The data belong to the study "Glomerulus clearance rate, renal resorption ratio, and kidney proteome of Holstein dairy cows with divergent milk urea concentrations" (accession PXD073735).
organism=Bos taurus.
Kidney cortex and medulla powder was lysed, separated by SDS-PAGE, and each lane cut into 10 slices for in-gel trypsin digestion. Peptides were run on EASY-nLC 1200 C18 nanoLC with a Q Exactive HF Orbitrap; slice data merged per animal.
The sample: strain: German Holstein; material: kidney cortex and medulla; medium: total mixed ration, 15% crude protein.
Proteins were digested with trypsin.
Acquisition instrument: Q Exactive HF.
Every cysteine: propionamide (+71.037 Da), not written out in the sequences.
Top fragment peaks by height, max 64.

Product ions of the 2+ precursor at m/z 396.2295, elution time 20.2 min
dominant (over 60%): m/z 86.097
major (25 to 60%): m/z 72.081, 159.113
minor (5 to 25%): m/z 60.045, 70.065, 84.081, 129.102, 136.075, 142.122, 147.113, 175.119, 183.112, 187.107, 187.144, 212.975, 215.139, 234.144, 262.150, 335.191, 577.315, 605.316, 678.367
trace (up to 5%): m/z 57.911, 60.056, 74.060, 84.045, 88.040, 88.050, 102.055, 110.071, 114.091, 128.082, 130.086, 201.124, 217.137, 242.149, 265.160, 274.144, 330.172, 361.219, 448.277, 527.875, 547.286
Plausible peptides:
- ITELTSK: almost certain
Formula: C34H62N8O13
Theoretical neutral mass: 790.4436 Da
Error: +1.0 ppm
Bond coverage: 6 of 6
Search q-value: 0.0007
Order not shown by the fragments: none
Peak annotations:
  60.045 imm(S)
  74.060 imm(T)
  84.045 imm(E-H2O)
  84.081 imm(K-NH3)
  86.097 imm(L/I)
  102.055 imm(E)
  129.102 y1-H2O+
  130.086 y1-NH3+
  147.113 y1+
  187.144 a2+
  215.139 b2+
  234.144 y2+
  335.191 y3+
  448.277 y4+
  577.315 y5+
  678.367 y6+